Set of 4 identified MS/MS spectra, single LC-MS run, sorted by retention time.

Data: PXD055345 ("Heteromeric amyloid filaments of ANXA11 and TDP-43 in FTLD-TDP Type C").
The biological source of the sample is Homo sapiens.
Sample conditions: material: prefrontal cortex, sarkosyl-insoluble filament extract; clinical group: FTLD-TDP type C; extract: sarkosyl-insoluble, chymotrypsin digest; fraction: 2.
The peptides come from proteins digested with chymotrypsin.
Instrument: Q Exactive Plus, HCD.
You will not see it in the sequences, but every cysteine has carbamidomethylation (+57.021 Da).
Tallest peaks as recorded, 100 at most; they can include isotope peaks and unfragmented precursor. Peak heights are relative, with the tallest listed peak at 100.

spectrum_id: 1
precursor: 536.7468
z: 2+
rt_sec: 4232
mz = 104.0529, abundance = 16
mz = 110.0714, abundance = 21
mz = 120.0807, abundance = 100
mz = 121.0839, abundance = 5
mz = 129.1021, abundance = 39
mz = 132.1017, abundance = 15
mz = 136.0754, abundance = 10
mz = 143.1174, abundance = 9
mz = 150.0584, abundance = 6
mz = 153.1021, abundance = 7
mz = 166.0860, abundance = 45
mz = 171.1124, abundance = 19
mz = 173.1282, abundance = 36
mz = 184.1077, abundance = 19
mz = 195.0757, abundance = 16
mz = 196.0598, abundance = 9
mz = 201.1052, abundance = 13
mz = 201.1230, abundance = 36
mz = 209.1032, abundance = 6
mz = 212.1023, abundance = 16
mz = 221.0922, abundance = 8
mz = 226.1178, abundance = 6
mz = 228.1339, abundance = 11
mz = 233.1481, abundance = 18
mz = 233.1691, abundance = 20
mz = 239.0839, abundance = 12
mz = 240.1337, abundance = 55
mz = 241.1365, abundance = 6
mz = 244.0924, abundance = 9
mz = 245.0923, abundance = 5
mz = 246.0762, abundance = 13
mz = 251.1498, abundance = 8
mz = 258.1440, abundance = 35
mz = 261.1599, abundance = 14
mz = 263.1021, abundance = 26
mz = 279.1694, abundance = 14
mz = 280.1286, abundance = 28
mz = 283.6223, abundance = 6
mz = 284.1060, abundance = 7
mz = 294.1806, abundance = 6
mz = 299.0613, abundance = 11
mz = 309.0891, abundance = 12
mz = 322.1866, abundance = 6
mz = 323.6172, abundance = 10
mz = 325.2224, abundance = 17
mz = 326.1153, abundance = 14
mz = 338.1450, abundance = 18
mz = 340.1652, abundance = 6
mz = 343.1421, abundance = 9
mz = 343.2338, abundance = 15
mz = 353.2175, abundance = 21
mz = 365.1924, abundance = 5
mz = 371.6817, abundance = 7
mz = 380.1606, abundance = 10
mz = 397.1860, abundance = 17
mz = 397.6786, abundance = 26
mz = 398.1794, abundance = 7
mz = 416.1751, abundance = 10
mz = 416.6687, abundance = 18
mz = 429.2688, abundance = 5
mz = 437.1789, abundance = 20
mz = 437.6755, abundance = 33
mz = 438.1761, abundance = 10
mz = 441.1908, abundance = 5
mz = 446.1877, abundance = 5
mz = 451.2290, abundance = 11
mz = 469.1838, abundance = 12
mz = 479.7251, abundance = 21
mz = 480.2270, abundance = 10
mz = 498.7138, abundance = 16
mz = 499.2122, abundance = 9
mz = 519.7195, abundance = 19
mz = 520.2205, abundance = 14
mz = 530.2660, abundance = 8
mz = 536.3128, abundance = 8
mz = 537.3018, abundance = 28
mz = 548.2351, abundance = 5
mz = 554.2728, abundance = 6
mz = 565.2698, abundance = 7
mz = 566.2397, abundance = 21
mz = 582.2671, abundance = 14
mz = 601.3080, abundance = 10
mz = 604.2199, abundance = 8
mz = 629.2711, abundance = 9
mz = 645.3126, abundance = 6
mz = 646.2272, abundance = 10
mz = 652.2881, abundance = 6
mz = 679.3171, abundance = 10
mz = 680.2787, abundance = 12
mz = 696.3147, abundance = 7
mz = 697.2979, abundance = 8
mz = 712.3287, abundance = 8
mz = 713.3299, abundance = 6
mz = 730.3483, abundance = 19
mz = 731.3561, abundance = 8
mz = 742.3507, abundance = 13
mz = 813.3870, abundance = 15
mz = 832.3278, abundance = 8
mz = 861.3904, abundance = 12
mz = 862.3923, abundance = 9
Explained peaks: 166.0860 (y1 +F), 280.1286 (y2 +N), 530.2660 (y4 +HI), 601.3080 (y5 +A), 730.3483 (y6 +E), 861.3904 (y7 +M), 479.7251 (y8++ +P), 212.1023 (b2 +NP), 343.1421 (b3 +M), 680.2787 (b6 +EAH), 397.1860 (b7++ +I), 263.1021 (y2-NH3), 195.0757 (b2-NH3), 326.1153 (b3-NH3), 184.1077 (a2), 652.2881 (a6), 322.1866 (int. AHI), 338.1450 (int. EAH), 365.1924 (int. HIN), 451.2290 (int. EAHI), 469.1838 (int. MEAH), 566.2397 (int. PMEAH), 679.3171 (int. PMEAHI), 104.0529 (immonium M), 110.0714 (immonium H), 120.0807 (immonium F), 121.0839 (immonium F isotope), 480.2270 (y8++ isotope), 731.3561 (y6 isotope), 862.3923 (y7 isotope)
Peptide: NPMEAHINF (firm)
Mods: none
Calculated monoisotopic mass: 1071.4808 Da
Error: -1.6 ppm
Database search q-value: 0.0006
Protein match: Carnitine O-acetyltransferase (CRAT, P43155)
Protein positions: 579-587
Observed mass: 1071.479 Da

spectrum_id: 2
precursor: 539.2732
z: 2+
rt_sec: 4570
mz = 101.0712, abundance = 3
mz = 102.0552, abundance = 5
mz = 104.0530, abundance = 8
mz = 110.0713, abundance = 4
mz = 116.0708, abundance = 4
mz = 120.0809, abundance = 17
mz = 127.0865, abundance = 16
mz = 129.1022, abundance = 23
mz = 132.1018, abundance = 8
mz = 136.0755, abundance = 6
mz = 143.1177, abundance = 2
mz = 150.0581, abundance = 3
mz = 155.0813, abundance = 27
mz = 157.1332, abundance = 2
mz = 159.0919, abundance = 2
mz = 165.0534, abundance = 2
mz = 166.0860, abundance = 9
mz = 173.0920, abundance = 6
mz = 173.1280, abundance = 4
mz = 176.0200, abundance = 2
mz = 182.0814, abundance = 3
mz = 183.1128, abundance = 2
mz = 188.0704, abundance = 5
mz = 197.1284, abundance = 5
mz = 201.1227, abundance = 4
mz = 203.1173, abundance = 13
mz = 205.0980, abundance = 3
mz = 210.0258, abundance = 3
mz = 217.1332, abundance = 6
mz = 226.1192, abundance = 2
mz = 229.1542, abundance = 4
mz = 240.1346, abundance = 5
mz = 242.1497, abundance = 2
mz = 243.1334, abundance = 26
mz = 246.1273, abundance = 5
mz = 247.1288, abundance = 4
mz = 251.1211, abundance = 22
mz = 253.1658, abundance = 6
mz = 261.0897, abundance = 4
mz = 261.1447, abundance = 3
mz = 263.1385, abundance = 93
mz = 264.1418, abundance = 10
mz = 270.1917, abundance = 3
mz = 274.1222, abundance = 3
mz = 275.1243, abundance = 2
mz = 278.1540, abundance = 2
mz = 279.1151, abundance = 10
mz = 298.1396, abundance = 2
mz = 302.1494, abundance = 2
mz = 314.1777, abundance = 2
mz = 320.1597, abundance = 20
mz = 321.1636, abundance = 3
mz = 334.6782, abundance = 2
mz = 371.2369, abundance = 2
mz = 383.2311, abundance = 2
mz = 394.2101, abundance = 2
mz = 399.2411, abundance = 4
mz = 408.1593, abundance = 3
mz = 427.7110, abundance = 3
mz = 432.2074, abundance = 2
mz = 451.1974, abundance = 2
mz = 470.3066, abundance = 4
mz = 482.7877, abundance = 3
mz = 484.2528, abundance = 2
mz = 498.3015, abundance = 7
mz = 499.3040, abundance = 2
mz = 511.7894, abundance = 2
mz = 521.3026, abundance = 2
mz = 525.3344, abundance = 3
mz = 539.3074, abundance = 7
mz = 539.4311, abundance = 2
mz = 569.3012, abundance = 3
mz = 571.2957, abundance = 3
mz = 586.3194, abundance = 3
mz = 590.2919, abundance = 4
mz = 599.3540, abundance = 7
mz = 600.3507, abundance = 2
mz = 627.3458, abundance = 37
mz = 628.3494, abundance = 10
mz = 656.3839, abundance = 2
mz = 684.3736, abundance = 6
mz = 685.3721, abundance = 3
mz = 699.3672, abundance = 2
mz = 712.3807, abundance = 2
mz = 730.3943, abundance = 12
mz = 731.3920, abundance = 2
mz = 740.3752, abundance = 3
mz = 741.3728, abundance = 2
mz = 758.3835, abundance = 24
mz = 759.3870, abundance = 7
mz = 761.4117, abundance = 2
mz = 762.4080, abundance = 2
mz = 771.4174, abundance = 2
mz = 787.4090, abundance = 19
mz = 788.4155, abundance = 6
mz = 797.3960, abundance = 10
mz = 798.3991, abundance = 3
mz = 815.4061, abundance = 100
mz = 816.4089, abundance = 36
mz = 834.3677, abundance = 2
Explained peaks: 166.0860 (y1 +F), 263.1385 (y2 +P), 320.1597 (y3 +G), 451.1974 (y4 +M), 270.1917 (b2 +IR), 498.3015 (b4 +EV), 627.3458 (b5 +E), 314.1777 (b5++), 758.3835 (b6 +M), 815.4061 (b7 +G), 302.1494 (y3-H2O), 253.1658 (b2-NH3), 740.3752 (b6-H2O), 797.3960 (b7-H2O), 371.2369 (a3), 470.3066 (a4), 599.3540 (a5), 730.3943 (a6), 787.4090 (a7), 127.0865 (int. GP-CO), 155.0813 (int. GP), 261.0897 (int. EM), 102.0552 (immonium E), 104.0530 (immonium M), 120.0809 (immonium F), 264.1418 (y2 isotope), 321.1636 (y3 isotope), 499.3040 (b4 isotope), 628.3494 (b5 isotope), 731.3920 (a6 isotope), 741.3728 (b6-H2O isotope), 759.3870 (b6 isotope), 788.4155 (a7 isotope), 798.3991 (b7-H2O isotope), 816.4089 (b7 isotope)
Peptide: IREVEMGPF (firm)
Mods: none
Calculated monoisotopic mass: 1076.5325 Da
Error: -0.6 ppm
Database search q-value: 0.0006
Observed mass: 1076.532 Da

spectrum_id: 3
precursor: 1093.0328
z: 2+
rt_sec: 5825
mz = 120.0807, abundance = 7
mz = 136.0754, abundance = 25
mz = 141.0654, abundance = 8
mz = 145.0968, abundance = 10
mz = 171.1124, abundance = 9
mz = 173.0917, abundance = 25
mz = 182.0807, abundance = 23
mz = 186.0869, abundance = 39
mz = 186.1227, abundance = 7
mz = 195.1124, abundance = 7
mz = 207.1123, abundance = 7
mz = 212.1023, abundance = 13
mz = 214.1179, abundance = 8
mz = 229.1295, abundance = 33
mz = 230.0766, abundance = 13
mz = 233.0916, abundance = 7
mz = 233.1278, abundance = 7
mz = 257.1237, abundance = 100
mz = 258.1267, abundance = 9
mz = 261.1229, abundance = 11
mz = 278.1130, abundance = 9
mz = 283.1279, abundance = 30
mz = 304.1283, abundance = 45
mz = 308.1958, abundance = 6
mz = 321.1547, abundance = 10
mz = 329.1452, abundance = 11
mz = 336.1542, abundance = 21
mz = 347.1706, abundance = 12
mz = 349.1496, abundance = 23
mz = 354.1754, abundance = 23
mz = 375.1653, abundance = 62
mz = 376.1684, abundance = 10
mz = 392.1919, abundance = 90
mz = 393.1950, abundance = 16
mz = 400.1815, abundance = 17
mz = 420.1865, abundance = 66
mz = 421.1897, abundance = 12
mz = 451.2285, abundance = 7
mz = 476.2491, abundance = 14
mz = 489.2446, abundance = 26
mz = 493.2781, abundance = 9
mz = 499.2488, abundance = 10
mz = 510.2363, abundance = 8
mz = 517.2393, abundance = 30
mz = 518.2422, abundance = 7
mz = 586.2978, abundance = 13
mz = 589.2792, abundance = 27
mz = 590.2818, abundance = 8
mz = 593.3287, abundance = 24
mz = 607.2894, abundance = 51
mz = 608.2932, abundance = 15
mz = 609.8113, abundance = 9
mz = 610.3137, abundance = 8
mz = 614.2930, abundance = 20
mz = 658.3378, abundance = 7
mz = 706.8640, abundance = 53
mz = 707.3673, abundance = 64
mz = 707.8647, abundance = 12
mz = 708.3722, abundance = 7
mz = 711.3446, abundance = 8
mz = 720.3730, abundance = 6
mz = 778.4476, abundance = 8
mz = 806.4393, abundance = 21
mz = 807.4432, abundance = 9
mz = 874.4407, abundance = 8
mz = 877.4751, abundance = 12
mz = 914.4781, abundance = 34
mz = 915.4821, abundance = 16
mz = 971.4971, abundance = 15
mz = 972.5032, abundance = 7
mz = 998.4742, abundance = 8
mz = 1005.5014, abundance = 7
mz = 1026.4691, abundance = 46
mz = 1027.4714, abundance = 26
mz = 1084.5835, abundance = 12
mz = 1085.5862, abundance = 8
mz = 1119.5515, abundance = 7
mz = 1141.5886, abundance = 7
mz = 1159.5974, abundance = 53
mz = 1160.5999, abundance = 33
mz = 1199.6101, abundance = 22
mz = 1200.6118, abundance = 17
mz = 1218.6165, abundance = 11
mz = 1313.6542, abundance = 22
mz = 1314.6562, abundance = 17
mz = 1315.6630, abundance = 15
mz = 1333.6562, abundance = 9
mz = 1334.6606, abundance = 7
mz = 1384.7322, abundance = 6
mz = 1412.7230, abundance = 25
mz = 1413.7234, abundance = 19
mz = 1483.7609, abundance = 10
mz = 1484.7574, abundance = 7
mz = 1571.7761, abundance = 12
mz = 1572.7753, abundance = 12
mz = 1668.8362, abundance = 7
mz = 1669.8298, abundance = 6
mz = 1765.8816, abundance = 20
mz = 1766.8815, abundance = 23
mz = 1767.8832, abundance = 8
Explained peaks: 182.0807 (y1 +Y), 283.1279 (y2 +T), 1159.5974 (y11), 1571.7761 (y15), 1668.8362 (y16 +P), 1765.8816 (y17 +P), 186.0869 (b3 +GGA), 257.1237 (b4 +A), 420.1865 (b5 +Y), 517.2393 (b6 +P), 614.2930 (b7 +P), 711.3446 (b8 +P), 1026.4691 (b11 +PSM), 1333.6562 (b14 +PPI), 336.1542 (y3-H2O), 1141.5886 (y11-H2O), 229.1295 (a4), 392.1919 (a5), 489.2446 (a6), 586.2978 (a7), 998.4742 (a11), 308.1958 (int. PPI), 329.1452 (int. DNV), 400.1815 (int. GLDN), 476.2491 (int. PPPPS), 510.2363 (int. PPPSM), 593.3287 (int. PPIGLD), 607.2894 (int. PPPPSM), 610.3137 (int. PIGLDN), 136.0754 (immonium Y), 258.1267 (b4 isotope), 393.1950 (a5 isotope), 421.1897 (b5 isotope), 518.2422 (b6 isotope), 608.2932 (int. PPPPSM isotope), 1027.4714 (b11 isotope), 1160.5999 (y11 isotope), 1334.6606 (b14 isotope), 1572.7753 (y15 isotope), 1669.8298 (y16 isotope), 1766.8815 (y17 isotope), 1767.8832 (y17 2nd isotope)
Peptide: GGAAYPPPPSMPPIGLDNVATY (firm)
Mods: none
Calculated monoisotopic mass: 2184.0561 Da
Error: -2.3 ppm
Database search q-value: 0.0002
Protein match: Annexin A11 (ANXA11, P50995)
Protein positions: 24-45
Observed mass: 2184.051 Da

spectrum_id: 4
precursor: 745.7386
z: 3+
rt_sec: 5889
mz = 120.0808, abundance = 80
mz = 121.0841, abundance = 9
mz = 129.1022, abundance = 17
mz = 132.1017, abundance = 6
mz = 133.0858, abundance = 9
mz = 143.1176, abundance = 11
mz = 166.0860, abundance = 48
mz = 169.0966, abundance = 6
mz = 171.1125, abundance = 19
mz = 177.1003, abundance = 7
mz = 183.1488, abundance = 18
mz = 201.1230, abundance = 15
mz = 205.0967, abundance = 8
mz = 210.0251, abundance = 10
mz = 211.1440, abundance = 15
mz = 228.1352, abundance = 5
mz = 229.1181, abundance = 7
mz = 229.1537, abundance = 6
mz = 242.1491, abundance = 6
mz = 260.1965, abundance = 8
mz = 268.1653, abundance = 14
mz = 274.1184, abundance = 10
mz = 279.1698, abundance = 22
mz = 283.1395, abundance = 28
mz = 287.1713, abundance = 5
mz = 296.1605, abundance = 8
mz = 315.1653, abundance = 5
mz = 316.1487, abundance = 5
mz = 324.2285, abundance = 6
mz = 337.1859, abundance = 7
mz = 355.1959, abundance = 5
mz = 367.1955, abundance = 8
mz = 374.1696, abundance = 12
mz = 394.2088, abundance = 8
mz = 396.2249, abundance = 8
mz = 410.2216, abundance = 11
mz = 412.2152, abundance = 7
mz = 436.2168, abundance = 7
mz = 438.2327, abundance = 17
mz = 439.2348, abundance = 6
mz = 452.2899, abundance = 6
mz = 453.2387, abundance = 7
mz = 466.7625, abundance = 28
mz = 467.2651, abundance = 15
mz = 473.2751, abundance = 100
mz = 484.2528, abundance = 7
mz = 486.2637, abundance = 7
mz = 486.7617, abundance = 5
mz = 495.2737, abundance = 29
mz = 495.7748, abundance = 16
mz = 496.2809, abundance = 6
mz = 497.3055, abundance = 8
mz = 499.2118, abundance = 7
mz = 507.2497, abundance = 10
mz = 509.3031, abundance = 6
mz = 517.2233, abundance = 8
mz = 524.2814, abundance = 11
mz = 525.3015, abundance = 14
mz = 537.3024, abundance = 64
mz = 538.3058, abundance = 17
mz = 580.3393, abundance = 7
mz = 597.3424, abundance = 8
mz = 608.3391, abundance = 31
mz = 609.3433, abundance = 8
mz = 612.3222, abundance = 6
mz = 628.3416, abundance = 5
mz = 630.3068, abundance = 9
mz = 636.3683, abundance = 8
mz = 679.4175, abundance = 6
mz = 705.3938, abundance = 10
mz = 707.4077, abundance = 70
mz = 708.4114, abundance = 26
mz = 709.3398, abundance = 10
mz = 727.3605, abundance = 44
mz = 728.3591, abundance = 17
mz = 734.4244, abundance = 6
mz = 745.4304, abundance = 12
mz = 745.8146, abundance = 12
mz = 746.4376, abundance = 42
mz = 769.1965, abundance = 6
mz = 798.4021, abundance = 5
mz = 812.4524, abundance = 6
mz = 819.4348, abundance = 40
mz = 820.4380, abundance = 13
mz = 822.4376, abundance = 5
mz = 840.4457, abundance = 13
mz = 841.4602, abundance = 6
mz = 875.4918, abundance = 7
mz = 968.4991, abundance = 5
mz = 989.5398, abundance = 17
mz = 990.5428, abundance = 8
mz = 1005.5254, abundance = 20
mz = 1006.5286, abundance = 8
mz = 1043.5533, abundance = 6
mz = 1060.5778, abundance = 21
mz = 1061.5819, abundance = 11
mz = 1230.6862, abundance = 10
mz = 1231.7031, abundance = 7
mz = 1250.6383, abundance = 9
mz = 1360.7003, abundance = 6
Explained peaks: 166.0860 (y1 +F), 279.1698 (y2 +L), 1005.5254 (y10), 1360.7003 (y14), 171.1125 (b2 +VA), 268.1653 (b3 +P), 537.3024 (b6 +PTA), 608.3391 (b7 +A), 707.4077 (b8 +V), 875.4918 (b10 +PA), 989.5398 (b11 +N), 1230.6862 (b14 +LGA), 143.1176 (a2), 679.4175 (a8), 242.1491 (int. AAV), 283.1395 (int. PAN), 296.1605 (int. PPT), 315.1653 (int. IGSG), 316.1487 (int. LSD), 355.1959 (int. PIGS), 367.1955 (int. APPT), 396.2249 (int. PANL), 412.2152 (int. PIGSG), 438.2327 (int. PPTAA), 524.2814 (int. PANLGA), 525.3015 (int. PIGSGL), 120.0808 (immonium F), 121.0841 (immonium F isotope), 439.2348 (int. PPTAA isotope), 538.3058 (b6 isotope), 609.3433 (b7 isotope), 708.4114 (b8 isotope), 990.5428 (b11 isotope), 1006.5286 (y10 isotope)
Peptide: VAPPTAAVPANLGAPIGSGLSDLF (firm)
Mods: none
Calculated monoisotopic mass: 2234.1947 Da
Error: -0.3 ppm
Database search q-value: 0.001
Protein match: AP-1 complex subunit beta-1 (AP1B1, Q10567)
Protein positions: 680-703
Observed mass: 2234.194 Da